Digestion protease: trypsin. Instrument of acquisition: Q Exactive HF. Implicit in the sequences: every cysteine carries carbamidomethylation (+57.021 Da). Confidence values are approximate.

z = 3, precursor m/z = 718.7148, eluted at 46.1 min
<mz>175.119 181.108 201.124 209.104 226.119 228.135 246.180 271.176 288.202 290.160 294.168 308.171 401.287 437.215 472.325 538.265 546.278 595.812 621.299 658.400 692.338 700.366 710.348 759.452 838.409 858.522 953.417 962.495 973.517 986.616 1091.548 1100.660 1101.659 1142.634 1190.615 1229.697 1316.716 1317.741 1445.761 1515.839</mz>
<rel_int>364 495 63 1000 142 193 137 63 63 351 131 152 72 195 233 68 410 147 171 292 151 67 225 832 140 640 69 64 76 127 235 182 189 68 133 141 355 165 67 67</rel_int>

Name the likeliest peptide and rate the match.
  HAVETTAQSENKVTWAIIR [99%]

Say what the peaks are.
y1 175.119, a2 181.108, int(VT) 201.124, b2 209.104, y2-NH3 271.176, y2 288.202, b3-H2O 290.160, b3 308.171, y3 401.287, b4 437.215, y4 472.325, b5 538.265, b6-H2O 621.299, y5 658.400, b7-H2O 692.338, b7 710.348, y6 759.452, b8 838.409, y7 858.522, y17^2 973.517, y8 986.616, y9 1100.660, y9 iso1 1101.659, y10 1229.697, y11 1316.716, y13 1515.839

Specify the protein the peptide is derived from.
H(+)-transporting two-sector ATPase (DPMN_076051, A0A9D3YIE1), residues 558 to 576.

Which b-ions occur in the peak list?
b2, b3, b4, b5, b7 and b8.

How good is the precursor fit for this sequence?
m/z (calc) = 718.7149; error = -0.2 ppm.